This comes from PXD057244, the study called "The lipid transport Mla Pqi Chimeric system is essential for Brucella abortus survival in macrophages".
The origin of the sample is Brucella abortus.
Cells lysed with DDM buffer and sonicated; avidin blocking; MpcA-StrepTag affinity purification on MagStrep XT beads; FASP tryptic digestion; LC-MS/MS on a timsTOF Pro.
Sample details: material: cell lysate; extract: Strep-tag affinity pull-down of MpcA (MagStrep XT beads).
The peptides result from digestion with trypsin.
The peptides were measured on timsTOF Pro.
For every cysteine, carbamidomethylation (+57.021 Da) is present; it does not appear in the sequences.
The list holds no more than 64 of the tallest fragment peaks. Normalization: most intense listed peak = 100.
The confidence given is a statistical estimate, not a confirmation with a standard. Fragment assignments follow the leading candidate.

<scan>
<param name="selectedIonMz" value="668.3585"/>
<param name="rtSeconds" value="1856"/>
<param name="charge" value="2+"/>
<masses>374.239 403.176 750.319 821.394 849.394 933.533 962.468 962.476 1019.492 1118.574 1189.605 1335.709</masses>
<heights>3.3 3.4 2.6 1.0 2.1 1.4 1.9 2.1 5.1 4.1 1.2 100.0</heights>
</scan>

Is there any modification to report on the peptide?
No, none to report.

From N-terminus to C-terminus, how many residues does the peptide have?
12 amino acid residues.

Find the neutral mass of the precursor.
It comes to 1334.702 Da, via (m/z − 1.00728) × 2.

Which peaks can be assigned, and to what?
* 374.239 = y4
* 933.533 = y9
* 403.176 = b3
* 750.319 = b6
* 849.394 = b7
* 962.476 = b8
* 1019.492 = b9
* 1118.574 = b10
* 1189.605 = b11
* 821.394 = a7
* 1335.709 = p

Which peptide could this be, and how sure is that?
* MRDPYSVLGVAK | very strong

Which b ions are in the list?
b3, b6, b7, b8, b9, b10 and b11.